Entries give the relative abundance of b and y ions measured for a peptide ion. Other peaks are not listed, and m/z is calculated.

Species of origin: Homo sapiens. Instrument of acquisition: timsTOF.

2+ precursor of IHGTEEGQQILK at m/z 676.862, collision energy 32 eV
260.197 79 y2
409.219 64 b4
501.340 61 y4
686.420 63 y6
815.462 42 y7
852.385 24 b8
980.443 65 b9
1093.527 52 b10
1102.574 100 y10
1206.611 41 b11

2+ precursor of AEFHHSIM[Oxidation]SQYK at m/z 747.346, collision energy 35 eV
310.176 79 y2
485.214 84 b4
622.273 70 b5
672.302 95 y5
709.305 90 b6
785.386 83 y6
872.418 100 y7
1009.477 95 y8
1146.536 51 y9
1184.515 83 b10

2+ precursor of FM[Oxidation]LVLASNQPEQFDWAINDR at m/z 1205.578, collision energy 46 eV
290.146 71 y2
295.111 78 b2
404.189 75 y3
408.195 88 b3
507.264 60 b4
517.273 56 y4
588.310 57 y5
620.348 87 b5
691.385 60 b6
774.389 27 y6
778.417 100 b7
889.416 52 y7
892.460 66 b8
1020.518 19 b9
1036.485 87 y8
1164.543 66 y9
1246.614 46 b11
1293.586 7 y10
1374.672 37 b12
1390.639 98 y11
1521.741 20 b13

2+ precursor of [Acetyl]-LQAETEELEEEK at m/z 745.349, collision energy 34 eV
284.160 39 b2
355.198 59 b3
405.198 45 y3
484.240 48 b4
534.241 100 y4
585.288 20 b5
647.325 43 y5
714.330 49 b6
776.367 50 y6
843.373 23 b7
905.410 27 y7
956.457 42 b8
1006.458 62 y8
1085.500 38 b9
1135.500 45 y9
1206.537 50 y10
1334.596 15 y11

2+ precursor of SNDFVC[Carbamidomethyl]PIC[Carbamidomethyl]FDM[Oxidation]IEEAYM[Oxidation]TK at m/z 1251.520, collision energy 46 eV
464.178 75 b4
563.246 100 b5
723.277 93 b6
758.339 87 y6
887.382 39 y7
1569.627 13 y12

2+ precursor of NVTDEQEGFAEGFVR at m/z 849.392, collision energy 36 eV
214.119 17 b2
274.187 24 y2
315.166 34 b3
421.256 21 y3
430.193 26 b4
478.277 45 y4
559.236 41 b5
607.320 33 y5
678.357 76 y6
687.294 19 b6
816.337 48 b7
825.425 33 y7
873.358 25 b8
882.447 100 y8
1011.489 68 y9
1020.427 9 b9
1091.464 13 b10
1139.548 25 y10
1220.507 12 b11
1268.591 20 y11
1383.618 11 y12
1484.665 24 y13
1523.665 14 b14

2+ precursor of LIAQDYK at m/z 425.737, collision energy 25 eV
310.176 56 y2
425.203 100 y3
553.262 33 y4
624.299 81 y5
737.383 41 y6

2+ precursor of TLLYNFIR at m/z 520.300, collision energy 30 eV
328.223 6 b3
435.271 27 y3
549.314 7 y4
712.378 93 y5
825.462 100 y6
865.482 16 b7
938.546 19 y7

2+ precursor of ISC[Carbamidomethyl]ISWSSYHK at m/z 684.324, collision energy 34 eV
284.172 35 y2
361.154 66 b3
447.235 34 y3
474.238 33 b4
534.267 48 y4
561.270 38 b5
621.299 38 y5
747.349 22 b6
807.378 63 y6
834.381 10 b7
894.410 100 y7
921.413 24 b8
1007.495 38 y8
1167.525 26 y9
1254.557 16 y10

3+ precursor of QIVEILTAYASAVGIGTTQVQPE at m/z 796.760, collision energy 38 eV
242.150 70 b2
245.113 57 y2
470.261 77 b4
583.345 54 b5
696.429 9 b6
701.346 44 y6
797.477 35 b7
859.416 19 y8
868.514 100 b8
972.500 33 y9
1029.521 61 y10
1031.577 59 b9
1102.614 37 b10
1128.589 24 y11
1189.646 34 b11
1357.696 7 y14
1416.773 37 b14
1687.927 54 b17

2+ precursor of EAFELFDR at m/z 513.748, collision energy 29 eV
290.146 31 y2
348.155 38 b3
437.214 21 y3
477.198 26 b4
550.298 57 y4
679.341 100 y5
826.409 94 y6
897.446 28 y7